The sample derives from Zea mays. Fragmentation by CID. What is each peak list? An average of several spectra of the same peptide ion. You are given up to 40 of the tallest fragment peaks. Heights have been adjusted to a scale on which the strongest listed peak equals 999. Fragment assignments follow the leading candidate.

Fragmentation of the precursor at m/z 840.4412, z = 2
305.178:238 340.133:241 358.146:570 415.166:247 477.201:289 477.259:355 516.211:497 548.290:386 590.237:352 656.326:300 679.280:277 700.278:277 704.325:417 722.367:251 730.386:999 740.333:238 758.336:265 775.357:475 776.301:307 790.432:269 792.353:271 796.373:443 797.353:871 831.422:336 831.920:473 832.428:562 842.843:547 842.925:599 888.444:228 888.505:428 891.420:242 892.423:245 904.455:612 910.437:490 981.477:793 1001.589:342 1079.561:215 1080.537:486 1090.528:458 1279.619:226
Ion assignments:
730.39 y14++
358.15 b3
832.43 parent-NH3++ 13C
516.21 b5
831.92 parent-NH3++
888.51 y9
548.29 y6
477.26 y5
1001.59 y10
831.42 parent-H2O++
679.28 b6
792.35 b7
415.17 b4
892.42 b8 13C
891.42 b8
340.13 b3-H2O
305.18 y3
Putative IDs:
- GYHGTYIVQLATATGK (0.99)
Formula: C76H118N20O23; Matched intensity: 42%; Backbone bonds with an ion: 10 of 15